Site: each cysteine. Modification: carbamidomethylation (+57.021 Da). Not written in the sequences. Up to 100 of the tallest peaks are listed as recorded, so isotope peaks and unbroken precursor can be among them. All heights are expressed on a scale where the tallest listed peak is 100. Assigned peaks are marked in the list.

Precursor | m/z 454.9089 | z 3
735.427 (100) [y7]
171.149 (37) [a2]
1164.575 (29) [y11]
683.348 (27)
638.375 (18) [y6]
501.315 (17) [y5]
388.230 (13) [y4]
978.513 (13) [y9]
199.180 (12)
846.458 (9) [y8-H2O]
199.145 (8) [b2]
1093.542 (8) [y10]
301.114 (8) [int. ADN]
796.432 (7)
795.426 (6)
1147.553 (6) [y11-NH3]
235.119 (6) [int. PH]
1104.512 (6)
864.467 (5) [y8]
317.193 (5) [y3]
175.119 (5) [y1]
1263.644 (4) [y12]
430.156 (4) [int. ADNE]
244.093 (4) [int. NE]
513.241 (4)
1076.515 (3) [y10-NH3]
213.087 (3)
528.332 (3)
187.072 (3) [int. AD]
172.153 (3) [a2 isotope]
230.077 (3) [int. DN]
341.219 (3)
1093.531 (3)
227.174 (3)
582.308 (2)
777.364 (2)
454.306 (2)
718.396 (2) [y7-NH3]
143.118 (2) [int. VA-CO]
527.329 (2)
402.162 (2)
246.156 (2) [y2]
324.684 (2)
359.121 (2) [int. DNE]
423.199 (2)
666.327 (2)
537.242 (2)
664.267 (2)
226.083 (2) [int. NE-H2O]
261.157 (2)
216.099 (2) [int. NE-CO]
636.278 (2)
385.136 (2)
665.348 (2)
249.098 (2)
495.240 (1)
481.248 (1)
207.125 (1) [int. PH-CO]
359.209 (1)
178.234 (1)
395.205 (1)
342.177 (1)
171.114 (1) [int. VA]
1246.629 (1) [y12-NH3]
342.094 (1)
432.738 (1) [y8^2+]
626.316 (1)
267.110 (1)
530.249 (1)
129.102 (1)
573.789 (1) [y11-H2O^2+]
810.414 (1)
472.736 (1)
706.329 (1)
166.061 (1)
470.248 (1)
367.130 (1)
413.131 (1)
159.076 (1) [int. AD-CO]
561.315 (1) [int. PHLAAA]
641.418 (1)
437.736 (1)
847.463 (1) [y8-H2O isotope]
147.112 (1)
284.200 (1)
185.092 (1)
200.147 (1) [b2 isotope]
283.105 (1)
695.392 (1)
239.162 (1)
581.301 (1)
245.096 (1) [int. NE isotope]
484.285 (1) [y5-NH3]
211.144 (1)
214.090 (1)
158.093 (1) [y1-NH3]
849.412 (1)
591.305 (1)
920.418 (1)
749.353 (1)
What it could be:
#1 VVADNEPHLAAAR (high)
Modified residues: none
Theoretical neutral mass: 1361.7052 Da
Precursor mass error: -0.2 ppm
Matched intensity: 72%
Protein's organism: Trichoplusia ni
Measured neutral mass: 1361.705 Da

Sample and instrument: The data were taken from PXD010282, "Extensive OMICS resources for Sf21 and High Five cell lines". Species in the dataset: Spodoptera frugiperda and Trichoplusia ni. Sample details: strain: High Five; material: cells; extract: tryptic peptides, high pH reversed-phase prefractionated; method: MaxQuant Andromeda peak list, HCD FTMS. Protein digestion was performed with trypsin. These are deconvoluted peaks, so an ion of higher charge, the precursor included, can appear at its 1+ m/z.